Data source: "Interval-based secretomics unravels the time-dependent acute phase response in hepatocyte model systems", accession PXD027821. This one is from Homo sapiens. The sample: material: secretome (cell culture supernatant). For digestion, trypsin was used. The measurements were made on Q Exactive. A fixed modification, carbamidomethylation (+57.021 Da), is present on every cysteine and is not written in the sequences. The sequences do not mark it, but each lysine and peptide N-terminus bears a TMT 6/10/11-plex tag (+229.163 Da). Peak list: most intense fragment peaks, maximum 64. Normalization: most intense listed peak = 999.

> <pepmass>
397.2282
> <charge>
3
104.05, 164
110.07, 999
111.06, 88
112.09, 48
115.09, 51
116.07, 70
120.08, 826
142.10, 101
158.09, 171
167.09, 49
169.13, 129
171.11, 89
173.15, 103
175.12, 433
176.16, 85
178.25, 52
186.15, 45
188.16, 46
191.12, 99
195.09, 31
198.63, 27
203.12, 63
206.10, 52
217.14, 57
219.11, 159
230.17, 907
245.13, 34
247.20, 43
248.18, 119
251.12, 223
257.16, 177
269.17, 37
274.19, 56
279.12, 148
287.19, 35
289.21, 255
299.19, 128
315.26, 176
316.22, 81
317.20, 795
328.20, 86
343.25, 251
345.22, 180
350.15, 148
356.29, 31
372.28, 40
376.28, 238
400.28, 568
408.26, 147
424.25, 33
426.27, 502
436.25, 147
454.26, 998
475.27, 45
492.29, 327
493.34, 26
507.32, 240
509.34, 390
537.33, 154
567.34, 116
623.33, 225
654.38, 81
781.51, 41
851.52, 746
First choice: SHLMFAVR
Match confidence: 99%
Theoretical neutral mass: 1188.6640 Da
Matched intensity: 65%
Organism: Homo sapiens
Identified fragments: 104.05 (imm(M)); 110.07 (imm(H)); 112.09 (imm(R-NH3)); 120.08 (imm(F)); 158.09 (y1-NH3); 171.11 (internal AV); 175.12 (y1); 191.12 (internal FA-CO); 217.14 (internal LM-CO); 219.11 (internal FA); 230.17 (intact tag); 245.13 (internal LM); 251.12 (internal MF-CO); 257.16 (y2-NH3); 274.19 (y2); 279.12 (internal MF); 289.21 (a1); 317.20 (b1); 328.20 (y3-NH3); 345.22 (y3); 350.15 (internal MFA); 426.27 (a2); 436.25 (b2-H2O); 454.26 (b2); 475.27 (y4-NH3); 492.29 (y4); 567.34 (b3); 623.33 (y5)